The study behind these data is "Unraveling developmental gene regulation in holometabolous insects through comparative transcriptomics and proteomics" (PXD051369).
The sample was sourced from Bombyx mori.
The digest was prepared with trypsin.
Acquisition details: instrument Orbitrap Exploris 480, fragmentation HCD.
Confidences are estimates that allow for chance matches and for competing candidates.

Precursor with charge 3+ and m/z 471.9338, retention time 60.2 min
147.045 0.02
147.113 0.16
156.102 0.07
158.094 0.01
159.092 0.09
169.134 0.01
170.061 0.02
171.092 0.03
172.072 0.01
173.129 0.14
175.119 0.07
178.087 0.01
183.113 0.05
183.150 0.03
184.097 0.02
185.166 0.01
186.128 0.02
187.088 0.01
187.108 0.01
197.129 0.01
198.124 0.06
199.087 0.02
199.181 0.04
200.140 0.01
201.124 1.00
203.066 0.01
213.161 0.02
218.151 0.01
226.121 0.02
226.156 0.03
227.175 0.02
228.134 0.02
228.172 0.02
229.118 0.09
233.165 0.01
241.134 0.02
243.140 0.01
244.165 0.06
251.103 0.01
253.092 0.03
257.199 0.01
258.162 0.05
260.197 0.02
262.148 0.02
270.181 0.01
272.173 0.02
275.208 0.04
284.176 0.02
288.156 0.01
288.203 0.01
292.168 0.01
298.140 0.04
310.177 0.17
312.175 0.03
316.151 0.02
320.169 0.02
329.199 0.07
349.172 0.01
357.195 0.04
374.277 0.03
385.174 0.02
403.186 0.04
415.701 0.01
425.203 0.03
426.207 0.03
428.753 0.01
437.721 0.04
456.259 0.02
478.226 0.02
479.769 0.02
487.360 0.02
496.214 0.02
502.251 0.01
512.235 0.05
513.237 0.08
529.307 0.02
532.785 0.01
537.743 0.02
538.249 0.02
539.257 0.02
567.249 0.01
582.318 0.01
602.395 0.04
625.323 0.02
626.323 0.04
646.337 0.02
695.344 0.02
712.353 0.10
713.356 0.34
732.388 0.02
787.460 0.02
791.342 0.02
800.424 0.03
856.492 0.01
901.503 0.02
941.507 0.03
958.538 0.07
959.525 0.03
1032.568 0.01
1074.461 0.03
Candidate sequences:
* (+57.02)-LWVGNGQDIVKK [75%]
* none of these [25%]
Neutral mass: 1412.780 Da
Peak assignments: y1 147.11, imm. W 159.09, a2 329.20, y9 958.54, b2 357.20, y2 275.21, y5 602.40, y9-NH3 941.51, y3 374.28, y10²⁺ 529.31, b3 456.26, y4 487.36, y9²⁺ 479.77, y7 787.46, y8 901.50, y2-H2O 257.20